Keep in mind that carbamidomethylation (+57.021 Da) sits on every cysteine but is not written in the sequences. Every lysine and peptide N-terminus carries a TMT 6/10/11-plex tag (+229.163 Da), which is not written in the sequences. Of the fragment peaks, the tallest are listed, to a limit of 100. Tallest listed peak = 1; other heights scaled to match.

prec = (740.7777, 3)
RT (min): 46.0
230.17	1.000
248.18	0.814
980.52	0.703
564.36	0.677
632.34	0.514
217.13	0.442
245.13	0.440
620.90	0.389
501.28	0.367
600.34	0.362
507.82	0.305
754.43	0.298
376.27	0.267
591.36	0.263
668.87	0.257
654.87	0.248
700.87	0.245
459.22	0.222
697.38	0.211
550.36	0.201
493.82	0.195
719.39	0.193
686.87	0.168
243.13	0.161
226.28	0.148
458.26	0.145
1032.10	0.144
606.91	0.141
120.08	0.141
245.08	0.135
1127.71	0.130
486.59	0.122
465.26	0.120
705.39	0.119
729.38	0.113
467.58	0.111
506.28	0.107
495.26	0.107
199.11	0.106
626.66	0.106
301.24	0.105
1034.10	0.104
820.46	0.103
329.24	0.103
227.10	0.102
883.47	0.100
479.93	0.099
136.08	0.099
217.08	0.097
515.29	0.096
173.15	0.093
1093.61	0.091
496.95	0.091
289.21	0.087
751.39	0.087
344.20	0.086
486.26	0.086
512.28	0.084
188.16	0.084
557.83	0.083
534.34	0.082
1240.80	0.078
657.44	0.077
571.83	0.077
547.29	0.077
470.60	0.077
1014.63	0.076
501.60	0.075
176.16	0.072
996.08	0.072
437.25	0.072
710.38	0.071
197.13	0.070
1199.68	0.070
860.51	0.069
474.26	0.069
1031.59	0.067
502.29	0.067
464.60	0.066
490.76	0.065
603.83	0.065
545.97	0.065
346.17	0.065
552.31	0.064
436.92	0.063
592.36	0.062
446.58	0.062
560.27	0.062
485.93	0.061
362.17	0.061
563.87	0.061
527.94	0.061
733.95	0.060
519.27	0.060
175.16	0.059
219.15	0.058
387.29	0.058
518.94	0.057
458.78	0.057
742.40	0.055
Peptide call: no reliable match
Precursor neutral mass: 2219.311 Da

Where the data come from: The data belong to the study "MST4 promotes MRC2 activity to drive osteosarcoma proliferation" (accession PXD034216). The sample was obtained from Homo sapiens. Conditions of this sample: strain: SaOS-2; material: osteosarcoma cells; tmt mix: MST4 overexpression and empty vector control, three replicates each. Protein digestion was performed with trypsin. Setup: Orbitrap Fusion, HCD.